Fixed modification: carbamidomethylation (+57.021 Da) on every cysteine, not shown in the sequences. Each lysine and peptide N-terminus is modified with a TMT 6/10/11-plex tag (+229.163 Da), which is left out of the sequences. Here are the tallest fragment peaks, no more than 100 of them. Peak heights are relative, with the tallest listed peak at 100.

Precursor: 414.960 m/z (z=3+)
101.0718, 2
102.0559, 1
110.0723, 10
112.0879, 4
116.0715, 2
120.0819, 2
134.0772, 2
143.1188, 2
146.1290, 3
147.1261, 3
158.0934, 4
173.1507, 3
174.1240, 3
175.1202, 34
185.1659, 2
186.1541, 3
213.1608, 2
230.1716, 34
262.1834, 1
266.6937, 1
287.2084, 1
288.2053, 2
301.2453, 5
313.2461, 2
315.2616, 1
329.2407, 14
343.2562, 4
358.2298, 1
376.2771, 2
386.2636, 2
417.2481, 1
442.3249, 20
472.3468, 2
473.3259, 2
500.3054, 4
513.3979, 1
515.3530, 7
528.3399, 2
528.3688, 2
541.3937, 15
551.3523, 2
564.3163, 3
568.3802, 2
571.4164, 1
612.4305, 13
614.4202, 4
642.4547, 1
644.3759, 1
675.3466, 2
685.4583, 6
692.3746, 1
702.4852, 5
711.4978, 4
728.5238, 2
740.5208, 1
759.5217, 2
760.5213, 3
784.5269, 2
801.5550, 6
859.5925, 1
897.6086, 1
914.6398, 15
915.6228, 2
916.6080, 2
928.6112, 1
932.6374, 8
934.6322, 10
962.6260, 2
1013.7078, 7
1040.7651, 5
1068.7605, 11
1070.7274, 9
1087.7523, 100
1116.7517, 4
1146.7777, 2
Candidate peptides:
  VLVAVKR | confident, 99%
Calculated monoisotopic mass: 1241.8589 Da
Backbone bonds with an ion: 6 of 6
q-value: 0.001
Taxon: Cupriavidus necator
Order taken from the database: none
Explained peaks:
mz,ion
112.0879,Imm-R-NH3
158.0934,y1-NH3
175.1202,y1
230.1716,cleaved tag
266.6937,y2++
301.2453,a1
329.2407,b1
442.3249,b2
513.3979,a3
515.3530,y2-NH3
541.3937,b3
612.4305,b4
614.4202,y3-NH3
685.4583,y4-NH3
702.4852,y4
711.4978,b5
784.5269,y5-NH3
801.5550,y5
897.6086,y6-NH3
914.6398,y6
1040.7651,a6
1068.7605,b6

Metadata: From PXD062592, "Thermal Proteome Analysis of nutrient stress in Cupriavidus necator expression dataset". Source organism: Cupriavidus necator H16. Sample details: strain: H16; material: cells. Enzymatic digestion was performed using trypsin. Instrument | Q Exactive. The peak lists were processed by MaxQuant, which moves fragments of known charge to their 1+ m/z.